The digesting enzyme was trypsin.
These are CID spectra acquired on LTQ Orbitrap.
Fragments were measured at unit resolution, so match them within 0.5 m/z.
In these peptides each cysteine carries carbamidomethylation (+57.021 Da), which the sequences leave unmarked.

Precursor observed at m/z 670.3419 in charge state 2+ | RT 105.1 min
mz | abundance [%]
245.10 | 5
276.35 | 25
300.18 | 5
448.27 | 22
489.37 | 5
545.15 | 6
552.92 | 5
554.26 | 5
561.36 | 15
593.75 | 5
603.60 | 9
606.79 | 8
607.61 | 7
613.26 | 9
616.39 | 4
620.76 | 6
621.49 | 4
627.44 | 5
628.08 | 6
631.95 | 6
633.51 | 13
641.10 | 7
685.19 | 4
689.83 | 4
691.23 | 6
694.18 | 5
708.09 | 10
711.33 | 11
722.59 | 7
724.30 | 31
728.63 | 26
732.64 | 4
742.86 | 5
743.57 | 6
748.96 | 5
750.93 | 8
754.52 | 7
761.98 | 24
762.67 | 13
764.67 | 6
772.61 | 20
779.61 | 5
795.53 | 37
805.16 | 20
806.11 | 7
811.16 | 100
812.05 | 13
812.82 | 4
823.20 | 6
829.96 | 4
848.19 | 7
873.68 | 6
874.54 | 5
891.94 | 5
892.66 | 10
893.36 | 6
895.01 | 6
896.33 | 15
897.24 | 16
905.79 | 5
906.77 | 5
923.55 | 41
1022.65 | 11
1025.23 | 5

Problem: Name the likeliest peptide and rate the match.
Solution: MSVVQAYIGDTR
P(correct): 0.99

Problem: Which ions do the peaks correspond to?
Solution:
276.35 y2 +TR
448.27 y4 +GD
561.36 y5 +I
724.30 y6 +Y
795.53 y7 +A
923.55 y8 +Q
1022.65 y9 +V
616.39 b6
779.61 b7 +Y
892.66 b8 +I
300.18 b3-H2O

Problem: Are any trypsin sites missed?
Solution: No missed sites.

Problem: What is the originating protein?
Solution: Plasma membrane calcium-transporting ATPase 4 (ATP2B4, D3K0R6), residues 475 to 486.

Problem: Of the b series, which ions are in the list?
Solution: b6, b7 and b8.